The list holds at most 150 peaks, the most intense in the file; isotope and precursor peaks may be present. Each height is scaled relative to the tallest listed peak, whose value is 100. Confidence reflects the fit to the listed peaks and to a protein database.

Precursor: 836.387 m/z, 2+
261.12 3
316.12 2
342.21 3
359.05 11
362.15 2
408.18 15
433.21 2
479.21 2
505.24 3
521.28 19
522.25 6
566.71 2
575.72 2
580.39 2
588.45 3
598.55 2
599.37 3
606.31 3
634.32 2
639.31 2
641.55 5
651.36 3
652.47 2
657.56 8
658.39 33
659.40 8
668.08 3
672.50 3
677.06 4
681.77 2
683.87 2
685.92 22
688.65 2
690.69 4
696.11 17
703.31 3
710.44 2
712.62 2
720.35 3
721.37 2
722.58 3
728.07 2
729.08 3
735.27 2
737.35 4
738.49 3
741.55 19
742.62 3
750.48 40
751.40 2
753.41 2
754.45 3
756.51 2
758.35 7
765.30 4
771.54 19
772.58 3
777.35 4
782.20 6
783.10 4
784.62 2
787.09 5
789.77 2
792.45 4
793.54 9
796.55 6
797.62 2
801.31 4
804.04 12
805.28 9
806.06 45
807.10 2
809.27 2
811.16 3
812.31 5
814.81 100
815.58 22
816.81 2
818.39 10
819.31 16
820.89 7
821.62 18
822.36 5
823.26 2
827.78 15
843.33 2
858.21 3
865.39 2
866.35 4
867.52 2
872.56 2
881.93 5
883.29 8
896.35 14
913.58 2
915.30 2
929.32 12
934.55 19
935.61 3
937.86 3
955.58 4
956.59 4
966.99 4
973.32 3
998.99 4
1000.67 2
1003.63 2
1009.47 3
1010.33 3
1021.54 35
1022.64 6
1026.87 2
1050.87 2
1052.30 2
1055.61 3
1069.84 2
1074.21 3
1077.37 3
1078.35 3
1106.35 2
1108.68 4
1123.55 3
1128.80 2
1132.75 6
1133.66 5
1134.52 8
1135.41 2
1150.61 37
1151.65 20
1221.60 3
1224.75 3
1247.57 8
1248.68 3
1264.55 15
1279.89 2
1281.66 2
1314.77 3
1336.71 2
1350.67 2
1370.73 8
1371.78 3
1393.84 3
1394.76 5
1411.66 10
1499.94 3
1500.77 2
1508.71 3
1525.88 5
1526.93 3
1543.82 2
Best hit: (+43.01)-EEGYESYLHLFNK
Certainty: 0.90
PTMs: carbamylation on the N-terminus
Calculated mass: 1670.7577 Da
Share of listed intensity explained: 36%
Cleavages seen: 11 of 12
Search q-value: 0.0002
From protein: Peptide methionine sulfoxide reductase MsrB (msrB, P54155)
Protein positions: 131-143
Taxon: Bacillus subtilis
Neutral mass: 1670.759 Da
Order not shown by the fragments: N12-K13
Ions assigned: 261.12 is y2, 359.05 is b3, 408.18 is y3, 521.28 is y4, 657.56 is y10^2, 658.39 is y5, 659.40 is y5 isotope, 685.92 is y11^2, 720.35 is b6-H2O, 741.55 is y12-H2O^2, 750.48 is y12^2, 771.54 is y6, 772.58 is y6 isotope, 883.29 is b7-H2O, 934.55 is y7, 935.61 is y7 isotope, 1003.63 is y8-H2O, 1021.54 is y8, 1022.64 is y8 isotope, 1150.61 is y9, 1151.65 is y9 isotope, 1264.55 is b10, 1370.73 is y11, 1371.78 is y11 isotope, 1411.66 is b11, 1508.71 is b12-NH3

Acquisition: Derived from Bacillus subtilis subsp. subtilis str. 168. Conditions of this sample: strain: 168 trp+; material: cells; extract: Lys-C digest; method: LTQ Orbitrap Elite, CID. Fragmentation | CID. Expect fragment mass errors of up to 0.5 m/z.